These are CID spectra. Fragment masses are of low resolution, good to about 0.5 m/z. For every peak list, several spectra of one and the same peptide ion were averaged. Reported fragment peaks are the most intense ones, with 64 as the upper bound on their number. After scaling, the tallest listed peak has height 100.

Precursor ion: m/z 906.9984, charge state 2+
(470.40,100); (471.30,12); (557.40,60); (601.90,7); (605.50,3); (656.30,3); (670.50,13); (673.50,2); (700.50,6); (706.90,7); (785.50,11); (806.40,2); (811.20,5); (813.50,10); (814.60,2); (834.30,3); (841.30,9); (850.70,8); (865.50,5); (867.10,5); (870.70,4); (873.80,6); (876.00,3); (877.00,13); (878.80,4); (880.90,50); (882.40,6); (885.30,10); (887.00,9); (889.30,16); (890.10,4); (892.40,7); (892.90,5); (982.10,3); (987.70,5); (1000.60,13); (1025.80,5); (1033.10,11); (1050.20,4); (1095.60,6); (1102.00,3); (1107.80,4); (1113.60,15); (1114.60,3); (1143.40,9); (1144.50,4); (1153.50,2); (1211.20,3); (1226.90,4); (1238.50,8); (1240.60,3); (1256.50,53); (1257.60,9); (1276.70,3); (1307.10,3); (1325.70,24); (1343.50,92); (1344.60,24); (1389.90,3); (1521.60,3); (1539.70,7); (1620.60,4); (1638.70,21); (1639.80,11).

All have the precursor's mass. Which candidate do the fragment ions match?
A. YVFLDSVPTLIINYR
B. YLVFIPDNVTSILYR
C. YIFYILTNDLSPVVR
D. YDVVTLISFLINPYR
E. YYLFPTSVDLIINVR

Best fit: C

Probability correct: 0.99
Assignments: [(470.40, "y4"), (557.40, "y5"), (670.50, "y6"), (785.50, "y7"), (1000.60, "y9"), (1113.60, "y10"), (1226.90, "y11"), (1389.90, "y12"), (700.50, "b5"), (813.50, "b6"), (1256.50, "b10"), (1095.60, "y10-H2O"), (1325.70, "b11-H2O"), (471.30, "y4 13C"), (814.60, "b6 13C"), (1114.60, "y10 13C"), (1257.60, "b10 13C")]